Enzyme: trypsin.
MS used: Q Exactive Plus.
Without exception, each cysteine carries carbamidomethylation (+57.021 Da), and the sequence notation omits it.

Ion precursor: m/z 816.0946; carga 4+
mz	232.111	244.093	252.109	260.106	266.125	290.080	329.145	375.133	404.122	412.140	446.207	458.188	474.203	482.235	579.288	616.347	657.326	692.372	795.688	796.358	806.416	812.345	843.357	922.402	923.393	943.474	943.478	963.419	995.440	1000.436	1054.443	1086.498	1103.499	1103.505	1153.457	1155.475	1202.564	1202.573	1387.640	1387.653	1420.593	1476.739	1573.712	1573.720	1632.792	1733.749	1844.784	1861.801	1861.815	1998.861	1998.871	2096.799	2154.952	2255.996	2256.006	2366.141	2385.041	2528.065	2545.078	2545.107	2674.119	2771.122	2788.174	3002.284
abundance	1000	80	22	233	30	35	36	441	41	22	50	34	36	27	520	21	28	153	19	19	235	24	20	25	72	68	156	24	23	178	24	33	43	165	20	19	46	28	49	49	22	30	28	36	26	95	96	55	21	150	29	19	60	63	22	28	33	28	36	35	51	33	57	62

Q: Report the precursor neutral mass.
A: A neutral mass of 3260.349 Da follows from (m/z − 1.00728) × 4.

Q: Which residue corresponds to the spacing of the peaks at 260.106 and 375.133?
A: The two peaks differ by 115.027; this matches aspartate (D), residue mass 115.027.

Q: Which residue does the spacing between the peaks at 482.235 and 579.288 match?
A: gap=97.053; residue=proline (P); residue mass=97.053

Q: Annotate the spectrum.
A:
* 482.24 = y4
* 579.29 = y5
* 692.37 = y6
* 806.42 = y7
* 943.47 = y8
* 1103.51 = y9
* 1202.57 = y10
* 1387.65 = y12
* 1573.72 = y14
* 1733.75 = y15
* 1861.80 = y16
* 1998.87 = y17
* 2154.95 = y19
* 2256.01 = y20
* 2385.04 = y21
* 795.69 = y21+++
* 2545.08 = y22
* 2674.12 = y23
* 2788.17 = y24
* 260.11 = b2
* 375.13 = b3
* 474.20 = b4
* 1844.78 = y16-NH3
* 922.40 = y16-H2O++
* 2528.07 = y22-NH3
* 2771.12 = y24-NH3
* 232.11 = a2
* 446.21 = a4
* 244.09 = int NE
* 252.11 = int HN
* 266.13 = int HQ
* 290.08 = int EC
* 329.15 = int DVN
* 404.12 = int NEC
* 412.14 = int CHN
* 458.19 = int DVNE

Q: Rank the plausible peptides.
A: CVDVNECETGVHQCGEGQVCHNLPGSYR, 99%

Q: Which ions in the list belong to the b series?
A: b2, b3 and b4.